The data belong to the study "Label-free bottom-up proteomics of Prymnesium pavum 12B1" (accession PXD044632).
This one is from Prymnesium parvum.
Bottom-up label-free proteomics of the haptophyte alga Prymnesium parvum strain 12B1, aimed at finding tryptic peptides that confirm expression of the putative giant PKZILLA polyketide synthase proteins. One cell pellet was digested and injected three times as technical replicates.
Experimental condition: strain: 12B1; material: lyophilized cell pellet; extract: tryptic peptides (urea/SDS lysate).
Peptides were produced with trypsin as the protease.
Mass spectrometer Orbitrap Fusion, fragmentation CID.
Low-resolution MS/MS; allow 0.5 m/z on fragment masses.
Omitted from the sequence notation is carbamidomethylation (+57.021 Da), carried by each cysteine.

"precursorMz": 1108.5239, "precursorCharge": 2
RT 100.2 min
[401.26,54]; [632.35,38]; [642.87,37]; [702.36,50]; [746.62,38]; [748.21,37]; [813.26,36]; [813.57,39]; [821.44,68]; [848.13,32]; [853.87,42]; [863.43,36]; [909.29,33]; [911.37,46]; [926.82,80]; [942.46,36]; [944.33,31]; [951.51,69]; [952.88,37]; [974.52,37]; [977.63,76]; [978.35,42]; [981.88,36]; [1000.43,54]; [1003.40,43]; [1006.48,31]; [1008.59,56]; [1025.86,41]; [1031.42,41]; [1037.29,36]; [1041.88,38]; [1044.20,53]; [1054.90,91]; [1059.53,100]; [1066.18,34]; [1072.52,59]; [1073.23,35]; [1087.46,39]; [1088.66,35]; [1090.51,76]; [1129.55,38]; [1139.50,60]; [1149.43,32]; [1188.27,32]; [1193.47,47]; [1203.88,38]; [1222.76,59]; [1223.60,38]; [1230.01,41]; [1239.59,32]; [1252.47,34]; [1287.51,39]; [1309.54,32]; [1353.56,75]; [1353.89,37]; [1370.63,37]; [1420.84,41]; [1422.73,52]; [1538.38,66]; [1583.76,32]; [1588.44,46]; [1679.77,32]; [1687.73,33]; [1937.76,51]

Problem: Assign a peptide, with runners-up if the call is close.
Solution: VTYPTSDVTIETDKEEELF [0.99]

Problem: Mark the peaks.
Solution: 863.43 = b8, 909.29 = y7, 926.82 = y16(2+), 1008.59 = y17(2+), 1139.50 = y9, 1252.47 = y10, 1353.56 = y11, 1422.73 = b13, 1679.77 = b15, 1937.76 = b17